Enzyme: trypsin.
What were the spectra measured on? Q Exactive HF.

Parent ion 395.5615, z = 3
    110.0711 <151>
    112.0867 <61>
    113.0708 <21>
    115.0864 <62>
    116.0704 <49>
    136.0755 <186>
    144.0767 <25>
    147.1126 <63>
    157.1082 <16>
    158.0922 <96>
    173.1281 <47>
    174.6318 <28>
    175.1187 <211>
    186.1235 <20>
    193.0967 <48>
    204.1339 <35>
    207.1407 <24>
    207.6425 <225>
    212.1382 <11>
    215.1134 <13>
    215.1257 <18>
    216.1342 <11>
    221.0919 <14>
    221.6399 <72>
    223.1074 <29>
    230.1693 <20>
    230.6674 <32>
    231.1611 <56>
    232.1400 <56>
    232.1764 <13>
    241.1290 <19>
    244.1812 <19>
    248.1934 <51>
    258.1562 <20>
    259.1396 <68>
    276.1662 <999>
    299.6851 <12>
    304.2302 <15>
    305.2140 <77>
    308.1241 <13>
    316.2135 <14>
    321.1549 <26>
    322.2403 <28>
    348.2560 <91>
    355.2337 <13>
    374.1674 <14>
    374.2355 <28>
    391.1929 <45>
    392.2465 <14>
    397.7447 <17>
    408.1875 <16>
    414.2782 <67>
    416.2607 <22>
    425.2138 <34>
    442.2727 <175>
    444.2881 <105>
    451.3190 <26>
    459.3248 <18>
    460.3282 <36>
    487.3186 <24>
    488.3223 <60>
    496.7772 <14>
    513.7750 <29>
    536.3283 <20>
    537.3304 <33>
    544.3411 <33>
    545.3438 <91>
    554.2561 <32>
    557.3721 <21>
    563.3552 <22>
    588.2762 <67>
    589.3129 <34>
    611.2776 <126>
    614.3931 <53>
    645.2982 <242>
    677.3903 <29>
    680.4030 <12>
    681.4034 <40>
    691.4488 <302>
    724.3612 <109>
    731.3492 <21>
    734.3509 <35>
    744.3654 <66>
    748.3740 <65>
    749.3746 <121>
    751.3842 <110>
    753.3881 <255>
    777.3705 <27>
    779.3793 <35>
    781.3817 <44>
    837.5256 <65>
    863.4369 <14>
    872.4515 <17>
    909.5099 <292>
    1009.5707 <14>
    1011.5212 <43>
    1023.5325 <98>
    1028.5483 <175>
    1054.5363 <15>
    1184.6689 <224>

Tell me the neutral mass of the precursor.
Computed: 1183.663 Da. Method: (m/z − 1.00728) × 3.

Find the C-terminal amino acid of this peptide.
Arginine, written R.

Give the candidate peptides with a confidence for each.
(+304.21)-RLGYDTR
Certainty: near certain, 99%

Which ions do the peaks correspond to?
imm R-NH3	112.0867
imm Y	136.0755
y1-H2O	157.1082
y1-NH3	158.0922
y1	175.1187
b1²⁺	231.1611
y2-H2O	258.1562
y2-NH3	259.1396
y2	276.1662
intact tag	305.2140
b3²⁺	316.2135
y3-NH3	374.1674
y3	391.1929
b4²⁺	397.7447
b6-H2O²⁺	496.7772
y4	554.2561
b2-NH3	557.3721
y5	611.2776
b3-NH3	614.3931
y6	724.3612
b5	909.5099
precursor	1184.6689
Looks chimeric with: (+304.21)-HVGYSYR, 3+, precursor 395.88. Ions: y3 425.2138, y4 588.2762, y5 645.2982, y6 744.3654, b6 1011.5212